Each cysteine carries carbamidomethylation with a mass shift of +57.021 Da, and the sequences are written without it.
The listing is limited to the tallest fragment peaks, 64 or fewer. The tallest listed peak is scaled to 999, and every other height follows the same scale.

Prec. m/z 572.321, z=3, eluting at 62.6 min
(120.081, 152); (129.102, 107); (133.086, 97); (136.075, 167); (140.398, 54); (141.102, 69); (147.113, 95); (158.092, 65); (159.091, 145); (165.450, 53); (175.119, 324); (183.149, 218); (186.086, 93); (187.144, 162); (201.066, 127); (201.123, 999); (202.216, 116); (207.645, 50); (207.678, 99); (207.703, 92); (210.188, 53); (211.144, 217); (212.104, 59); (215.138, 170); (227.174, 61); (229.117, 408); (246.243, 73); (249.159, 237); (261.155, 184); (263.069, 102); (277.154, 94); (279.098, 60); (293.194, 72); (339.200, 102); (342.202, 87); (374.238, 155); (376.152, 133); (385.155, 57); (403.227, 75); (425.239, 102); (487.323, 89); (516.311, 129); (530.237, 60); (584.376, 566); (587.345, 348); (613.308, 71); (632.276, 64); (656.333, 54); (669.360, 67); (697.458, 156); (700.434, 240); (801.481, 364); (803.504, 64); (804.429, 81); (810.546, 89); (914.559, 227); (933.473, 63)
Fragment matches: 129.102 [y1-H2O], 147.113 [y1], 261.155 [y3], 263.069 [b2], 374.238 [y4], 376.152 [b3], 487.323 [y5], 584.376 [y6], 697.458 [y7], 810.546 [y8]
Rank 1: M(+15.99)DITATANALLPLLGGK (99%)
Formula: C75H131N19O24S
Theoretical neutral mass: 1713.9335 Da
Cleavages seen: 9 of 16
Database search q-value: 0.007
Measured neutral mass: 1713.941 Da
Order taken from the database: M1-D2, T4-A9

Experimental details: Proteolysis was carried out with trypsin. Spectra were recorded on Q Exactive using HCD fragmentation.